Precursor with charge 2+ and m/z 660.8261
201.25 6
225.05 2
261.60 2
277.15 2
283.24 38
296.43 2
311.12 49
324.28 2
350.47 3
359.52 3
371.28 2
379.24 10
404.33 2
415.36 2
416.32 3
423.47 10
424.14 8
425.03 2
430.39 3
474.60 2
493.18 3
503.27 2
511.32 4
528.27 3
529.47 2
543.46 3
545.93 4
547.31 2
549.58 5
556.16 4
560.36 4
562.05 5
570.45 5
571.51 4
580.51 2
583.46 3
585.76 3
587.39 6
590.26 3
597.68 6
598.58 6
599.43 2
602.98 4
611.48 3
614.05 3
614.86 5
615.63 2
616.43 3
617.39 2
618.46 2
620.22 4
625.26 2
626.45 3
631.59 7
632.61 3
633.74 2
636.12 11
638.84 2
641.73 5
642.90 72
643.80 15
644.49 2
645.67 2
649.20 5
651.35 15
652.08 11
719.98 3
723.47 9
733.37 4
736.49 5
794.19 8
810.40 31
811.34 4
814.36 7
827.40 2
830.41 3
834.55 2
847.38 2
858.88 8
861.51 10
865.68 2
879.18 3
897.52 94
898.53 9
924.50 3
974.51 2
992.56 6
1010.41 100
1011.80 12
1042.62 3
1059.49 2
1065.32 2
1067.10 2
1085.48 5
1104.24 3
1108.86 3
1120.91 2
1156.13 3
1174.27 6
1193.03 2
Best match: FYISSSSW(+31.99)LAK
Est. probability: 85%
Modifications: dioxidation on W8; Chemical formula: C62H89N13O19; Calculated mass: 1319.6398 Da; Error: -1.6 ppm; Bond coverage: 5 of 10; Species: Verticillium longisporum; Measured neutral mass: 1319.638 Da
Fragment matches: 283.24 -> a2 | 311.12 -> b2 | 424.14 -> b3 | 425.03 -> b3 isotope | 493.18 -> b4-H2O | 511.32 -> b4 | 636.12 -> y5 | 652.08 -> precursor-H2O++ | 723.47 -> y6 | 810.40 -> y7 | 811.34 -> y7 isotope | 897.52 -> y8 | 898.53 -> y8 isotope | 1010.41 -> y9 | 1085.48 -> b9-H2O

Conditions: The sample derives from Verticillium longisporum. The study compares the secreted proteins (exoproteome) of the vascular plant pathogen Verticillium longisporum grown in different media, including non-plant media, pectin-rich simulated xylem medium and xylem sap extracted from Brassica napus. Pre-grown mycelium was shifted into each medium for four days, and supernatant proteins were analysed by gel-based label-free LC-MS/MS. The sample: strain: Vl43; material: culture supernatant (exoproteome); medium: simulated xylem medium; time: 4 days in test medium after 4 days pre-culture. The protein sample was treated with trypsin for digestion. MS instrument: LTQ Orbitrap Velos | fragmentation: CID. Expect fragment mass errors of up to 0.5 m/z.